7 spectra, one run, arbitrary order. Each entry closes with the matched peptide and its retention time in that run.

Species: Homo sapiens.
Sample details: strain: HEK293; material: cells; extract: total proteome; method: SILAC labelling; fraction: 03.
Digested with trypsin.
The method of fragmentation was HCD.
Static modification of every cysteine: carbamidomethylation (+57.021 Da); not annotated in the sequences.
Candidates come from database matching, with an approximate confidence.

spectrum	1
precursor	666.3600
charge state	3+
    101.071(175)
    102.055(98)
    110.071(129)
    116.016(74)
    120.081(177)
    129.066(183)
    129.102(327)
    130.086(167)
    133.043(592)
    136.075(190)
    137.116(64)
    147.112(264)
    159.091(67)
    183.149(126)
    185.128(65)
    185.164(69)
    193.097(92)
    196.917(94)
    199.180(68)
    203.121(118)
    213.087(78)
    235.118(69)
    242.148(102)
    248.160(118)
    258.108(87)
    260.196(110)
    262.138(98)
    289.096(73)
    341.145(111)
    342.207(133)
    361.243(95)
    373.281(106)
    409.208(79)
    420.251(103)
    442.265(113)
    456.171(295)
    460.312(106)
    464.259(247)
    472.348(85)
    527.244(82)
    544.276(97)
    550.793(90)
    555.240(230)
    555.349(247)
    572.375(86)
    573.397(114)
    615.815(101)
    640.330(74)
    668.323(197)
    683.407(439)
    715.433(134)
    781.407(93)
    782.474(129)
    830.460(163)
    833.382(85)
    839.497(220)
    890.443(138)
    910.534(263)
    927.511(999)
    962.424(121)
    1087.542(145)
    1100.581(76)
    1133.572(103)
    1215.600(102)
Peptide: KIEALQVGACPDQDVLLK
Probability correct: 0.99
Annotation: y1 (147.112) | y2 (260.196) | y3 (373.281) | y4 (472.348) | y6 (715.433) | y7 (830.460) | y8 (927.511) | y8++ (464.259) | y9 (1087.542) | y9++ (544.276) | y11 (1215.600) | b4 (442.265) | b5 (555.349) | b6 (683.407) | b6++ (342.207) | b7 (782.474) | b8 (839.497) | b8++ (420.251) | b9 (910.534) | y1-H2O (129.102) | y1-NH3 (130.086) | internal GA (129.066) | internal AL (185.128) | internal PD (213.087) | internal LQ (242.148) | internal GAC (289.096) | internal PDQ (341.145) | internal PDQD (456.171) | internal PDQDV (555.240) | internal PDQDVL (668.323) | imm. Q (101.071) | imm. E (102.055) | imm. C(cam) (133.043)
tR = 51.2 min

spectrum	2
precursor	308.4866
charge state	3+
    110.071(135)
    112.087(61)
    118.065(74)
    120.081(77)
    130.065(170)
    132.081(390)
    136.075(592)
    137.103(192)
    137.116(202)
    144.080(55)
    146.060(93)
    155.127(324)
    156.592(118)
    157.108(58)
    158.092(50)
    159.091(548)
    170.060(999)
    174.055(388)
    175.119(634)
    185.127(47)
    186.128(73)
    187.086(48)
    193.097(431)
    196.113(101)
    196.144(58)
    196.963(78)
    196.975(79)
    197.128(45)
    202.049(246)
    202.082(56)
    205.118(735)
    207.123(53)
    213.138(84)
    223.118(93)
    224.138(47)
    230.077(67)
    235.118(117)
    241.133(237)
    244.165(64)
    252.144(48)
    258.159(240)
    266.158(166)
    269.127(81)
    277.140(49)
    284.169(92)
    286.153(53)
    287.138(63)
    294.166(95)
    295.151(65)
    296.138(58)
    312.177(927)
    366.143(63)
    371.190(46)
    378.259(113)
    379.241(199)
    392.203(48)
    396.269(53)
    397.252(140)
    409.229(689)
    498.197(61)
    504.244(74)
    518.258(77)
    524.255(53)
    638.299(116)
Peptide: WVNDPHR
Probability correct: 0.99
Annotation: y1 (175.119) | y2 (312.177) | y2++ (156.592) | y3 (409.229) | y3++ (205.118) | y4 (524.255) | y5 (638.299) | b2 (286.153) | y1-H2O (157.108) | y1-NH3 (158.092) | y2-H2O (294.166) | y2-NH3 (295.151) | y3-NH3 (392.203) | b4-NH3 (498.197) | a2 (258.159) | imm. H (110.071) | imm. R-NH3 (112.087) | imm. W (159.091)
tR = 9.8 min

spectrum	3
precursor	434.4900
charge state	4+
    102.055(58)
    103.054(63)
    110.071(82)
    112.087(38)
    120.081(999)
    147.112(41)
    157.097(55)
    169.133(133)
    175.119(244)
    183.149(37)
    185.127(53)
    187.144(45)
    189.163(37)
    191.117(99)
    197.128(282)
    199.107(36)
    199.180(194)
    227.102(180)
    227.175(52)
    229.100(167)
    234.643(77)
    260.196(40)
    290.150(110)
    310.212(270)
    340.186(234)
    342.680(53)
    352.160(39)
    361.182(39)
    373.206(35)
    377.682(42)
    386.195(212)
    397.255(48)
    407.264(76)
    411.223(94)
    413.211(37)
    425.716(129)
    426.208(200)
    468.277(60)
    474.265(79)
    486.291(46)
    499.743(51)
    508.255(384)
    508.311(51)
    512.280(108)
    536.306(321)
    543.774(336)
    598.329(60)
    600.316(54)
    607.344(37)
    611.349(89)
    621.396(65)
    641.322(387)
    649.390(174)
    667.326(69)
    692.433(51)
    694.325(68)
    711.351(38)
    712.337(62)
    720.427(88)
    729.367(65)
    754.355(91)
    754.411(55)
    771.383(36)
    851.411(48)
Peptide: PVLPELAFPSSEHRR
Probability correct: 0.90
Annotation: y1 (175.119) | y3 (468.277) | y3++ (234.643) | y5++ (342.680) | y6 (771.383) | y6++ (386.195) | y7+++ (290.150) | y8++ (508.255) | y9++ (543.774) | y10++ (600.316) | b2 (197.128) | b3 (310.212) | b4 (407.264) | b5 (536.306) | b6 (649.390) | b7 (720.427) | y5-NH3 (667.326) | y6-NH3 (754.355) | y6-NH3++ (377.682) | y7-NH3 (851.411) | y7-H2O++ (425.716) | y7-NH3++ (426.208) | y8-NH3++ (499.743) | a2 (169.133) | a5 (508.311) | a6 (621.396) | a7 (692.433) | internal LA (185.127) | internal PE-CO (199.107) | internal PE (227.102) | internal LPE (340.186) | internal PELA (411.223) | internal PSSEHR (694.325) | imm. E (102.055) | imm. H (110.071) | imm. R-NH3 (112.087) | imm. F (120.081)
tR = 44.1 min

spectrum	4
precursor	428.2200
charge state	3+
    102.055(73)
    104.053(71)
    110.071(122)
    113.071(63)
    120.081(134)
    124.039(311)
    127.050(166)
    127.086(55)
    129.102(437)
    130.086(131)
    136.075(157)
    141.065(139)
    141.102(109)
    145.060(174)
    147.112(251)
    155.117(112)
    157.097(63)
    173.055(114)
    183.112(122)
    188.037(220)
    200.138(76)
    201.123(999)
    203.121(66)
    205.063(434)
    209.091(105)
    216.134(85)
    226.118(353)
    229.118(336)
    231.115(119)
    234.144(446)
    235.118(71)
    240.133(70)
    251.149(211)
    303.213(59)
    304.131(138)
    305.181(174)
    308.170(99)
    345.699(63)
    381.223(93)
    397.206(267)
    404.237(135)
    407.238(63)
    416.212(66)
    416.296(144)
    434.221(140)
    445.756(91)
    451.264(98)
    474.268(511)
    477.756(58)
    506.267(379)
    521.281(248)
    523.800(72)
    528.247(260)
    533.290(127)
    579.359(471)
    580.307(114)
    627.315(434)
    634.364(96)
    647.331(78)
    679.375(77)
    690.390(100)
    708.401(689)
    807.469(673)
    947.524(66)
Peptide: DGVGM(+15.99)VEYLRK
Probability correct: 0.99
Annotation: y1 (147.112) | y2 (303.213) | y3 (416.296) | y4 (579.359) | y5 (708.401) | y6 (807.469) | y6++ (404.237) | y7++ (477.756) | y8++ (506.267) | b2 (173.055) | y1-H2O (129.102) | y1-NH3 (130.086) | y3-NH3++ (200.138) | y5-H2O (690.390) | y5-H2O++ (345.699) | y7-CH4SO++ (445.756) | y8-CH4SO (947.524) | y8-CH4SO++ (474.268) | a2 (145.060) | internal VGM(+15.99) (304.131) | imm. E (102.055) | imm. M (104.053) | imm. Y (136.075)
tR = 29.2 min

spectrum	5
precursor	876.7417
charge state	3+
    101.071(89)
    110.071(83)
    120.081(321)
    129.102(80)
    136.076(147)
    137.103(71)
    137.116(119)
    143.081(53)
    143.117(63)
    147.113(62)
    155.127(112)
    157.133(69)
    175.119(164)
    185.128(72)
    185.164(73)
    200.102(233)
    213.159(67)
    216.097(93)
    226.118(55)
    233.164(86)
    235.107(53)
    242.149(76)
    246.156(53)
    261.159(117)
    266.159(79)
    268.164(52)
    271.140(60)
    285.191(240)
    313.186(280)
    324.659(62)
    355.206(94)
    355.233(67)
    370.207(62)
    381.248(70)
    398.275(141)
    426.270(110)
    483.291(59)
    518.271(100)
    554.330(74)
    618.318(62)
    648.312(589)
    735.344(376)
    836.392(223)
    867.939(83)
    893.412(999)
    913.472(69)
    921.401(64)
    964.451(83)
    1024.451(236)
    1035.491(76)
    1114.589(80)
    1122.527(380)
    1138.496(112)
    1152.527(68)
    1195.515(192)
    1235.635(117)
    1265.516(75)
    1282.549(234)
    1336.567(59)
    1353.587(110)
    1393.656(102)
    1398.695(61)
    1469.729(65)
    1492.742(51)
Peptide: AAGLLGANSASFSQASGNMGTSPSSMAR
Probability correct: 0.99
Annotation: y1 (175.119) | y2 (246.156) | y6 (648.312) | y6++ (324.659) | y7 (735.344) | y8 (836.392) | y9 (893.412) | y10 (1024.451) | y11 (1138.496) | y12 (1195.515) | y13 (1282.549) | y14 (1353.587) | b2 (143.081) | b3 (200.102) | b4 (313.186) | b5 (426.270) | b6 (483.291) | b7 (554.330) | b11 (913.472) | y13-NH3 (1265.516) | y14-NH3 (1336.567) | a4 (285.191) | a5 (398.275) | internal SQ (216.097) | internal SF (235.107) | internal AGL (242.149) | internal AGLL (355.233) | imm. Q (101.071) | imm. F (120.081)
tR = 53.4 min

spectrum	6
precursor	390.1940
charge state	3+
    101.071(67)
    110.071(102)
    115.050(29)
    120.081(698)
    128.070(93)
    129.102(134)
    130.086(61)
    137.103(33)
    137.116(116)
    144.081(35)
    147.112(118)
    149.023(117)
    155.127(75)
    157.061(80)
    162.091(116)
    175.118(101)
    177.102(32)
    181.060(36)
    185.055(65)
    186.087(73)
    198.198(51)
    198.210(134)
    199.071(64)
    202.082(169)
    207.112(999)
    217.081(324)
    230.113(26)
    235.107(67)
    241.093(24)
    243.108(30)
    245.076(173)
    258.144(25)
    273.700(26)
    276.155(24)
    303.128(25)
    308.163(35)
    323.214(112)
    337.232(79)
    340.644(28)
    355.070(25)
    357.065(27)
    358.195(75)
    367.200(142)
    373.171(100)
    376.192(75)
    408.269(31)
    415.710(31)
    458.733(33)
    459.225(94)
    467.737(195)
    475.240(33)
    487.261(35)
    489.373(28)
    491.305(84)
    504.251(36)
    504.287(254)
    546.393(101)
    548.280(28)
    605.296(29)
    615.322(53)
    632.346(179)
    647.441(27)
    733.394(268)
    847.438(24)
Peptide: SFSNTQNSRK
Probability correct: 0.99
Annotation: y1 (147.112) | y4 (504.287) | y5 (632.346) | y6 (733.394) | y6++ (367.200) | y7 (847.438) | y8++ (467.737) | b2 (235.107) | y1-H2O (129.102) | y1-NH3 (130.086) | y4-NH3 (487.261) | y5-NH3 (615.322) | y5-NH3++ (308.163) | y6-H2O++ (358.195) | y7-NH3++ (415.710) | y8-H2O++ (458.733) | y8-NH3++ (459.225) | a2 (207.112) | internal SN (202.082) | internal TQ (230.113) | internal QN (243.108) | internal SNT (303.128) | imm. Q (101.071) | imm. F (120.081)
tR = 2.7 min

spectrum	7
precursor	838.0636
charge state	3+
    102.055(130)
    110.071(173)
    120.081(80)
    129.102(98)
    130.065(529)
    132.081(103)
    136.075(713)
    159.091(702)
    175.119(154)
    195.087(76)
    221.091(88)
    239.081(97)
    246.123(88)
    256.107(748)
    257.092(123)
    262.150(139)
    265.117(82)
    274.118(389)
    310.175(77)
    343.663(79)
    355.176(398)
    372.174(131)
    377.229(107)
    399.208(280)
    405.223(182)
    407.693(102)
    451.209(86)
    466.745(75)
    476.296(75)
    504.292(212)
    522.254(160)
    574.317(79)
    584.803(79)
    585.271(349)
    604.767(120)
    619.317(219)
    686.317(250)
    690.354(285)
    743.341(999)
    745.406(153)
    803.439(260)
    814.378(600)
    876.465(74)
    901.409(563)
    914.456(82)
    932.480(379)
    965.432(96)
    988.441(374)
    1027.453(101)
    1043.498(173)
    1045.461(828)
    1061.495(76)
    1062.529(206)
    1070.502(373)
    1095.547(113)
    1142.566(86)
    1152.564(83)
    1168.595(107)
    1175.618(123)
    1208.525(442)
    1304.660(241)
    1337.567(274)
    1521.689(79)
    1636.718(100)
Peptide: WSVPLGHVDAIEYGSSAGTGEHSR
Probability correct: 0.99
Annotation: y1 (175.119) | y2 (262.150) | y3 (399.208) | y5 (585.271) | y6 (686.317) | y6++ (343.663) | y7 (743.341) | y7++ (372.174) | y8 (814.378) | y8++ (407.693) | y9 (901.409) | y9++ (451.209) | y10 (988.441) | y11 (1045.461) | y12 (1208.525) | y12++ (604.767) | y13 (1337.567) | y15 (1521.689) | y16 (1636.718) | y19++ (965.432) | y21++ (1070.502) | b2 (274.118) | b8 (876.465) | b10 (1062.529) | b11 (1175.618) | b12 (1304.660) | y11-H2O (1027.453) | y21-H2O++ (1061.495) | b2-H2O (256.107) | b3-H2O (355.176) | a2 (246.123) | internal GH (195.087) | internal YG (221.091) | internal PLGH (405.223) | internal PLGHV (504.292) | internal PLGHVD (619.317) | imm. E (102.055) | imm. H (110.071) | imm. Y (136.075) | imm. W (159.091)
tR = 51.3 min